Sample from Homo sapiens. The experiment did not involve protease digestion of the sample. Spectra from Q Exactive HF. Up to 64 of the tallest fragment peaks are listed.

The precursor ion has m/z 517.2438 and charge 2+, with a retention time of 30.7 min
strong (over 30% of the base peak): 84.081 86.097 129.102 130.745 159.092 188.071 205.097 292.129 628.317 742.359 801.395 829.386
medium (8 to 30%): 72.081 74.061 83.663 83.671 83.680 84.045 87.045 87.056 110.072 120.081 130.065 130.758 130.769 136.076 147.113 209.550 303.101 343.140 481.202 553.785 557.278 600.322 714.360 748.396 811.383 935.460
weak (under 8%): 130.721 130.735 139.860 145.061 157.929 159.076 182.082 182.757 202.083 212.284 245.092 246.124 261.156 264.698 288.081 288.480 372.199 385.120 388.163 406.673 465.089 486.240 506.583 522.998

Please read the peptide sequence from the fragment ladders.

The precursor appears at m/z 517.2438 with charge 2+; its neutral mass is 1032.473 Da.

b ladder, starting at 1.007 for a proton, read from the N-terminus:
b2 145.061: +144.054 = a gap (could be G + S, in either order)
b4 372.199: +227.138 = a gap (could be A + R, or L/I + N, or Q + V, in either order)
b? 486.240: +114.041 = a mass that would fit N, or G + G
b? 557.278: +71.038 = A
b? 628.317: +71.039 = A
b? 742.359: +114.042 = N
b? 829.386: +87.027 = S
Remainder from the last b ion to MH+ minus water: 186.08 = W

What the steps support is <144.054><227.138><114.041>AANSW; they leave the rest open.

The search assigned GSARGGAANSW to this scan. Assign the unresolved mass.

The gap of 144.054 is GS, calculated 144.053.
The gap of 227.138 is AR, calculated 227.138.
The gap of 114.041 is GG, calculated 114.043.
Peptide mass: 1032.474 Da (calculated).

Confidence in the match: 0.99
Assignments:
87.056	N immonium
145.061	b2
159.092	W immonium
205.097	y1
292.129	y2
372.199	b4
388.163	y3-H2O
486.240	b6
557.278	b7
600.322	a8
628.317	b8
714.360	a9
742.359	b9
801.395	a10
811.383	b10-H2O
829.386	b10